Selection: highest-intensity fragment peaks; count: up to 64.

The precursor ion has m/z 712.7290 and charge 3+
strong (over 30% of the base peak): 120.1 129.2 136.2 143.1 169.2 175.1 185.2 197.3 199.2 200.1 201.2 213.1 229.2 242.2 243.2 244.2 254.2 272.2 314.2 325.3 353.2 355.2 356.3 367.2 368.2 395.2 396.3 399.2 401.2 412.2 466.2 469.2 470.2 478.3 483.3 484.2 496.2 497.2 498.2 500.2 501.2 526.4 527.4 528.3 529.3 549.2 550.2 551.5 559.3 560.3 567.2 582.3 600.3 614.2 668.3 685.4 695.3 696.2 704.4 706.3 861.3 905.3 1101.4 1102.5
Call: [-17.0265]-QLGITALELLPVAQFASEPR
Match confidence: 0.99
Alternative assignments: n/a
Modifications: cyclisation to pyroglutamate on the N-terminus; Formula: C98H158N24O29; Cleavages seen: 9 of 19; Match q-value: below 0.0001
Interpreted peaks:
120.1 → F immonium
175.1 → y1
272.2 → y2
395.2 → b4
401.2 → y3
496.2 → b5
551.5 → y10^2
559.3 → y5
567.2 → b6 or b11^2
706.3 → y6
905.3 → y8
1101.4 → y10

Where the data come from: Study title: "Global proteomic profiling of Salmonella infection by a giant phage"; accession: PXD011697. Sample origin: Salmonella phage SPN3US. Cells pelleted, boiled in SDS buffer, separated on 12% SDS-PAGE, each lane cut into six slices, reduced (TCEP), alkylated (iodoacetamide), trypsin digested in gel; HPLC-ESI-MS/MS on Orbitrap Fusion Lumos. The sample: material: cells; medium: M9CA medium with glucose. Cleaved with trypsin. The mass spectrometer was Orbitrap Fusion Lumos. Fragment m/z values are accurate only to about 0.5.